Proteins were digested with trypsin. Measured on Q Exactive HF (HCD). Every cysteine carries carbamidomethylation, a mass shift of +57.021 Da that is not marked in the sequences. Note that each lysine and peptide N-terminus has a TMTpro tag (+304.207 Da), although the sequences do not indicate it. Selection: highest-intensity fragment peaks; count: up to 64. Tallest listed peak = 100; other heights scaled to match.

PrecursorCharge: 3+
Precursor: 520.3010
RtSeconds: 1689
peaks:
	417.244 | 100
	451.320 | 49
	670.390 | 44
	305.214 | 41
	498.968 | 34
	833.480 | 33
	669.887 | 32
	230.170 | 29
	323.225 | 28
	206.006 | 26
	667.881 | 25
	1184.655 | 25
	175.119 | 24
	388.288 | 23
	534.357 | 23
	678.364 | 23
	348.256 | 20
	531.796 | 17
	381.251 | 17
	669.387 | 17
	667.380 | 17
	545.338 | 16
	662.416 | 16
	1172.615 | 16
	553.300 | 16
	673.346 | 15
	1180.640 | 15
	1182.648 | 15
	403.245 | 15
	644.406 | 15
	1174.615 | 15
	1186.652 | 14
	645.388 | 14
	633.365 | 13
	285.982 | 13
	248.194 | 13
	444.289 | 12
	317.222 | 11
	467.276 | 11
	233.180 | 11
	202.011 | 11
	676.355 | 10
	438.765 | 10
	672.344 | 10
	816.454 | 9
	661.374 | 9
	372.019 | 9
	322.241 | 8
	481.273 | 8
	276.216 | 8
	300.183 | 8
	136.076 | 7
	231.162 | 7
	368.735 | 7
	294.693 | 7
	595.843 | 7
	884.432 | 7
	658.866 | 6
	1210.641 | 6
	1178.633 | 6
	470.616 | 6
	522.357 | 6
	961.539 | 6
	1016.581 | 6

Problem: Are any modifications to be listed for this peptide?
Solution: Yes, the peptide bears oxidation on M7.

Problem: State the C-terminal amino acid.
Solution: Lysine, symbol K.

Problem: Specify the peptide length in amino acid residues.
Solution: The peptide is 8 residues long.

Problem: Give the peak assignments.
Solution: 451.320 (y(1) +K); 231.162 (b(1)(2+) +R); 833.480 (b(5)); 417.244 (b(5)(2+)); 961.539 (b(6) +Q); 481.273 (b(6)(2+)); 534.357 (y(2)-CH4SO); 662.416 (y(3)-CH4SO); 545.338 (b(2)-NH3); 644.406 (b(3)-NH3); 816.454 (b(5)-NH3); 498.968 (prec-CH4SO(3+)); 305.214 (cleaved tag)

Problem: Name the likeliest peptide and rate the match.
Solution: RTVGDQM[Oxidation]K
Confidence: 95%

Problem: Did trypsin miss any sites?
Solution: The count is 1, after R1.

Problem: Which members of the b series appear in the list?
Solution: b1, b5 and b6.